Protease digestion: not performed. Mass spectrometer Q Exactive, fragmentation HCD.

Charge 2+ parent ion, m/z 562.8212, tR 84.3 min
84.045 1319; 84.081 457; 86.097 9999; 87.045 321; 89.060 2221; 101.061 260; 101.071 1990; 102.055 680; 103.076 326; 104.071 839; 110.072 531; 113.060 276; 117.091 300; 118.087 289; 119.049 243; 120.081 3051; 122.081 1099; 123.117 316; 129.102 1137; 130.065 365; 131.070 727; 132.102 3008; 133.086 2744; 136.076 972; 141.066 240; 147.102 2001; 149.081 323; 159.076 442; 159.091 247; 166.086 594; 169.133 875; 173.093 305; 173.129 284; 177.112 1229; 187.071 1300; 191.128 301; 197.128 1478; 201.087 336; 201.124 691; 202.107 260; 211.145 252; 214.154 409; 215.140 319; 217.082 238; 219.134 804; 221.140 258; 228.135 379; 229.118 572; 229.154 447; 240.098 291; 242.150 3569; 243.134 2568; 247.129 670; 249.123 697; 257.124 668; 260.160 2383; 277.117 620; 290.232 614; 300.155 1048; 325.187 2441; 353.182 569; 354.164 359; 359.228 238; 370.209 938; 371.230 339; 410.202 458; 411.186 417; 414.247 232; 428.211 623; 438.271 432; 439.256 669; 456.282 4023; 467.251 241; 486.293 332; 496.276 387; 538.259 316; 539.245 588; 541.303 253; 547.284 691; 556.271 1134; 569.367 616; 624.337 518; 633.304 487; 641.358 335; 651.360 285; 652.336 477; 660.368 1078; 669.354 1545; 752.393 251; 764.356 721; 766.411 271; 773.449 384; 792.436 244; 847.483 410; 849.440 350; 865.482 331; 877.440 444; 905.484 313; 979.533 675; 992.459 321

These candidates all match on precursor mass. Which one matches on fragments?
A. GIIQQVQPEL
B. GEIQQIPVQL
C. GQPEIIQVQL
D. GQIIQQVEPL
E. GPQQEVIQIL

Answer: B

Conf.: firm
Peaks accounted for: 84.05 = Imm-E-H2O, 86.10 = Imm-L/I, 101.07 = Imm-Q, 102.06 = Imm-E, 132.10 = y1+, 159.08 = a2+, 187.07 = b2+, 242.15 = y2-H2O+, 243.13 = y2-NH3+, 260.16 = y2+, 300.16 = b3+, 325.19 = internal-PVQ, 359.23 = y3+, 370.21 = internal-IQQ, 410.20 = b4-H2O+, 411.19 = b4-NH3+, 428.21 = b4+, 438.27 = y4-H2O+, 439.26 = y4-NH3+, 456.28 = y4+, 538.26 = b5-H2O+, 539.25 = b5-NH3+, 556.27 = b5+, 569.37 = y5+, 641.36 = a6+, 652.34 = b6-NH3+, 669.35 = b6+, 766.41 = b7+, 865.48 = b8+